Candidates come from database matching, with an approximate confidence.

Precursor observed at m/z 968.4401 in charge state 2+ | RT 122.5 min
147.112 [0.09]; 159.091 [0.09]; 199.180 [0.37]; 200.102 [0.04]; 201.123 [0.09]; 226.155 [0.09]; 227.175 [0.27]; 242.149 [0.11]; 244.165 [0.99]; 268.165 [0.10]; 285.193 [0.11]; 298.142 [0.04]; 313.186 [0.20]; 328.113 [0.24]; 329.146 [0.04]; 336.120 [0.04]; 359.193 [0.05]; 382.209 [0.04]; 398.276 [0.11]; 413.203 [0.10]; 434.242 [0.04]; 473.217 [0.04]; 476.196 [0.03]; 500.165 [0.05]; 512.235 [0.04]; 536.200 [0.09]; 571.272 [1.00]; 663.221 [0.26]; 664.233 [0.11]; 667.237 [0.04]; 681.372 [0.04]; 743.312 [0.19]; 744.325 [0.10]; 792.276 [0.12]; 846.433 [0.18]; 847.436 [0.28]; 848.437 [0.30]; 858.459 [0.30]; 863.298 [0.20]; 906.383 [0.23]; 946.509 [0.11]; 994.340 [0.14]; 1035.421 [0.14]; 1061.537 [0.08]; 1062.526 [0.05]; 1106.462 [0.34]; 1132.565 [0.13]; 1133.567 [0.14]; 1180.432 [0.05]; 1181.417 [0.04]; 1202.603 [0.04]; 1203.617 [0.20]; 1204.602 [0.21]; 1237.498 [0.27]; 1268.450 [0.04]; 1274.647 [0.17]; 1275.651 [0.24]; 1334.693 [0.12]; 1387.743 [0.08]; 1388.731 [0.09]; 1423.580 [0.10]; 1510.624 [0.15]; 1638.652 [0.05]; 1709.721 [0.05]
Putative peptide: LLAGASWMAEYGDPDDPK (almost certain, 99%)
Molecular formula: C86H126N20O29S; Mass error: -3.3 ppm; Matched intensity: 52%; Backbone bonds with an ion: 13 of 17; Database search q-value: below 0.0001; Protein: Prolyl oligopeptidase (B9G79_02160, A0A1Z3N4W7); Neutral mass: 1934.866 Da; Order taken from the database: G4-A5, G12-D13, P14-D15
Interpreted peaks:
y1: 147.11
y2: 244.17
y3: 359.19
y5: 571.27
y7: 743.31
y8: 906.38
y9: 1035.42
y10: 1106.46
y11: 1237.50
y12: 1423.58
y13: 1510.62
y15: 1638.65
y16: 1709.72
b2: 227.18
y2-H2O: 226.16
b7-H2O: 681.37
a2: 199.18
internal AGA: 200.10
internal LAG: 242.15
internal LAGA: 313.19
internal DPD: 328.11
internal YGD: 336.12
internal ASWM: 476.20
imm(W): 159.09

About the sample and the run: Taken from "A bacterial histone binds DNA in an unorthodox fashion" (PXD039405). Sample details: organism: Bdellovibrio bacteriovorus; material: cells; extract: whole cell extract; method: Q Exactive, HCD, 120 min gradient. The enzyme used for digestion was trypsin. These are HCD spectra.